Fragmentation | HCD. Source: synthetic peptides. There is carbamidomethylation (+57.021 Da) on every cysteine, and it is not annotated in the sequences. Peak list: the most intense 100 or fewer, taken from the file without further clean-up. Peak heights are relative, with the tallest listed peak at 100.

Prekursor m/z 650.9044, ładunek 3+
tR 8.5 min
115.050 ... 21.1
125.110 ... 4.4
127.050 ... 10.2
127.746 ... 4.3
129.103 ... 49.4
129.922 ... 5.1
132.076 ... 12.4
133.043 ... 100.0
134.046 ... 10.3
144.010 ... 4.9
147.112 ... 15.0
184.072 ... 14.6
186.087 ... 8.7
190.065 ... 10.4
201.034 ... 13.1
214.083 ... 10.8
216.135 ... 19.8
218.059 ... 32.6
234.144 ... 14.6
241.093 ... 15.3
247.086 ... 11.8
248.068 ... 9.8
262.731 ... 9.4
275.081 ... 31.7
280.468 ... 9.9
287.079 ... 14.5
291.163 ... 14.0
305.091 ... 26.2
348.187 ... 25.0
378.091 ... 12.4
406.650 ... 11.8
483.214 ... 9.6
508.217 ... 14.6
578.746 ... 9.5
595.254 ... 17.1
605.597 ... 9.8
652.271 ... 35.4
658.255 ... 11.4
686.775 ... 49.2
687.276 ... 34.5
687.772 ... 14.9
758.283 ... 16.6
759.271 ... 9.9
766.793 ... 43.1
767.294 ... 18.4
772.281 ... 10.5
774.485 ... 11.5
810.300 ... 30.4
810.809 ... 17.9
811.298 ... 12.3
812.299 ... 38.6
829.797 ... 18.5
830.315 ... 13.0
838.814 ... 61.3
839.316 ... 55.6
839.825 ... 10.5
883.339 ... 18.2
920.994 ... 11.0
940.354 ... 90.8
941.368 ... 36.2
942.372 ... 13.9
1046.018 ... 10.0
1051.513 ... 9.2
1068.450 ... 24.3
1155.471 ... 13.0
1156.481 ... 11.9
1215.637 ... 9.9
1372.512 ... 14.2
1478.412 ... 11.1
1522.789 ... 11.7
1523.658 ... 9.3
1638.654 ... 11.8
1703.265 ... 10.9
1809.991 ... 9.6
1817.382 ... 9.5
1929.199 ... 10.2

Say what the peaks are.
147.112 is y1, 234.144 is y2, 291.163 is y3, 348.187 is y4, 508.217 is y5, 595.254 is y6, 812.299 is y8, 406.650 is y8 2+, 883.339 is y9, 940.354 is y10, 1068.450 is y11, 1155.471 is y12, 658.255 is y13 2+, 686.775 is y14 2+, 766.793 is y15 2+, 810.300 is y16 2+, 838.814 is y17 2+, 115.050 is b2, 275.081 is b3, 129.103 is y1-H2O, 216.135 is y2-H2O, 758.283 is y15-NH3 2+, 829.797 is y17-H2O 2+, 247.086 is a3, 190.065 is internal GC-CO, 218.059 is internal GC, 248.068 is internal SC, 287.079 is internal CGS-H2O, 305.091 is internal CGS, 378.091 is internal CGC, 133.043 is immonium C(cam), 134.046 is immonium C(cam) isotope, 687.276 is y14 2+ isotope, 687.772 is y14 2+ 2nd isotope, 767.294 is y15 2+ isotope, 810.809 is y16 2+ isotope, 839.316 is y17 2+ isotope, 839.825 is y17 2+ 2nd isotope, 1156.481 is y12 isotope

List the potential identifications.
GGCGSCGCSKGACGSCGGSK
Estimated probability: 0.99

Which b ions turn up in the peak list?
b2 and b3.

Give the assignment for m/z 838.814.
The peak at m/z 838.814 is y17 2+: the last 17 residues (GSCGCSKGACGSCGGSK), charge 2+.

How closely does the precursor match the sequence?
That is an error of +0.4 ppm, since the calculated m/z is 650.9042.